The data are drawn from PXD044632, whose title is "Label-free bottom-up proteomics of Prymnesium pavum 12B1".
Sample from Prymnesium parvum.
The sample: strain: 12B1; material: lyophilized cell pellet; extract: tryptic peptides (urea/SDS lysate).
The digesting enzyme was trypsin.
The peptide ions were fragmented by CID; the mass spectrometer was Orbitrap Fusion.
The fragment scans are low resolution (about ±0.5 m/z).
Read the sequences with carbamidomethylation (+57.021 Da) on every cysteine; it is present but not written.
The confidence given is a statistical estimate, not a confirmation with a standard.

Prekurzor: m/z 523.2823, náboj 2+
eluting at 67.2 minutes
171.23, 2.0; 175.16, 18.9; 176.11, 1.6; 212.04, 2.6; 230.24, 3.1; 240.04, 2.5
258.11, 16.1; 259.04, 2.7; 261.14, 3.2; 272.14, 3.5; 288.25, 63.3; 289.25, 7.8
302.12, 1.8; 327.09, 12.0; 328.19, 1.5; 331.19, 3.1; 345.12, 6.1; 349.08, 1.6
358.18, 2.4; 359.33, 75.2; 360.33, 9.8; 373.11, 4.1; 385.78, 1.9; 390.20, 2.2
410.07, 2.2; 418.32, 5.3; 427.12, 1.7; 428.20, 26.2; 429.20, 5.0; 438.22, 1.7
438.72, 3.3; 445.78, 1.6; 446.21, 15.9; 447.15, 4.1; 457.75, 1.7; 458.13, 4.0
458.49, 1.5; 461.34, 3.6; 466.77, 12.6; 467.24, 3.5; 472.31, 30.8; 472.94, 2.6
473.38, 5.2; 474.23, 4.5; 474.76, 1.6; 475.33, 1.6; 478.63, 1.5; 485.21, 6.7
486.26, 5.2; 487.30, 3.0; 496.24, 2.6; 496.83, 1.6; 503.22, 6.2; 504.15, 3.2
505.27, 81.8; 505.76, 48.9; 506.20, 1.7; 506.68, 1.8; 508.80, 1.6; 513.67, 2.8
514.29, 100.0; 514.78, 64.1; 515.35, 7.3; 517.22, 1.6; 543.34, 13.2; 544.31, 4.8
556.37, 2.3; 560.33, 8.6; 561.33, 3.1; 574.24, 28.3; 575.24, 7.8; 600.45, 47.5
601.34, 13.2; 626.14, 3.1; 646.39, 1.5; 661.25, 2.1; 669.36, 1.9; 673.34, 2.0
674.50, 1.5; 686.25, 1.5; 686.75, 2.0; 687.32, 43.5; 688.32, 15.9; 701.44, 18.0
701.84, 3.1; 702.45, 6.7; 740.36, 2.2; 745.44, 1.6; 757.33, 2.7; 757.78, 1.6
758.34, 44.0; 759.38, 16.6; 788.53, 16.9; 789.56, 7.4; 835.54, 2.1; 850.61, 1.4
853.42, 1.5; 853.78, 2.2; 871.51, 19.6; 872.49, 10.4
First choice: (ac)-AGSSTGALALR
Probability: 99%
Elemental formula: C43H76N14O16 | Calculated mass: 1044.5564 Da | Error: -6.0 ppm | Bond coverage: 10 of 10 | Protein: NADH dehydrogenase [ubiquinone] 1 alpha subcomplex subunit 6 (AB1Y20_002291, A0AB34J8R1) | Position in protein: 2-12 | Protein's organism: Prymnesium parvum | Neutral mass: 1044.550 Da
Fragment annotation:
171.23  b2
175.16  y1
240.04  b3-H2O
258.11  b3
288.25  y2
327.09  b4-H2O
345.12  b4
359.33  y3
360.33  y3 iso1
428.20  b5-H2O
429.20  b5-H2O iso1
446.21  b5
447.15  b5 iso1
466.77  y10 2+
472.31  y4
485.21  b6-H2O
503.22  b6
514.29  precursor-H2O 2+
543.34  y5
544.31  y5 iso1
574.24  b7
575.24  b7 iso1
600.45  y6
601.34  y6 iso1
687.32  b8
688.32  b8 iso1
701.44  y7
740.36  b9-H2O
758.34  b9
759.38  b9 iso1
788.53  y8
789.56  y8 iso1
871.51  b10
872.49  b10 iso1